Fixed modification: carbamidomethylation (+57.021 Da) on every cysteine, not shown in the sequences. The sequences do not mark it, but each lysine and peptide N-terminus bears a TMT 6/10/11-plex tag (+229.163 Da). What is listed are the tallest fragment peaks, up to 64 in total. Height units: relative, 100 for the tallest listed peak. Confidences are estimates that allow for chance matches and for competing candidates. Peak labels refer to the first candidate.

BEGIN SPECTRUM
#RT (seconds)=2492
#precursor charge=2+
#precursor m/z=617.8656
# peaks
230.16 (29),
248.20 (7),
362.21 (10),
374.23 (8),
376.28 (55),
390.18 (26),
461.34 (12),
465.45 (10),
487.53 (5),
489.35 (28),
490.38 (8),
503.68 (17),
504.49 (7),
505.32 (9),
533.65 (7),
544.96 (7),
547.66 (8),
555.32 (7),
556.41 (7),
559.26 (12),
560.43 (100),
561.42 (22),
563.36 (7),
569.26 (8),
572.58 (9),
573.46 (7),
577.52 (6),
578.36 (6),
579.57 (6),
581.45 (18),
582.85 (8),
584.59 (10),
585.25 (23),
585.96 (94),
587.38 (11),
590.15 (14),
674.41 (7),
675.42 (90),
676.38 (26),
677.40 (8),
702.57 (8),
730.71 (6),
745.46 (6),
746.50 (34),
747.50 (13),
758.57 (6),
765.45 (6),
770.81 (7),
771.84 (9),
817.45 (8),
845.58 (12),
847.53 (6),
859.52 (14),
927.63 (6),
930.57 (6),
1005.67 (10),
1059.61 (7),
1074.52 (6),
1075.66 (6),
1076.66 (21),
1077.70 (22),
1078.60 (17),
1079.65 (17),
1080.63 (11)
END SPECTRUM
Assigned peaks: a1 = 362.21 | y1 = 376.28 | b1 = 390.18 | a2 = 461.34 | b2 or y2 = 489.35 | y3 = 560.43 | y3+i = 561.42 | y4 = 675.42 | y4+i = 676.38 | y5 = 746.50 | y5+i = 747.50 | y6 = 845.58 | b6 = 859.52
Call: CVADAIK
Assignment confidence: 65%
Other possibilities: AVCDAIK (35%)
The evidence is split between these peptides.

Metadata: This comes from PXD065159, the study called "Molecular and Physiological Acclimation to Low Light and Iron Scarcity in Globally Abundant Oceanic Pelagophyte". The sample was prepared from Pelagomonas calceolata. Experimental condition: strain: CCMP1756; material: cells; medium: Aquil synthetic seawater; mixed conditions: iron replete, deplete and resupply at high and low light, day and night, plus pooled reference; fraction: 9. Digested with trypsin. Precursors were fragmented using CID; instrument: LTQ Orbitrap Velos. Fragment tolerance: 0.5 m/z.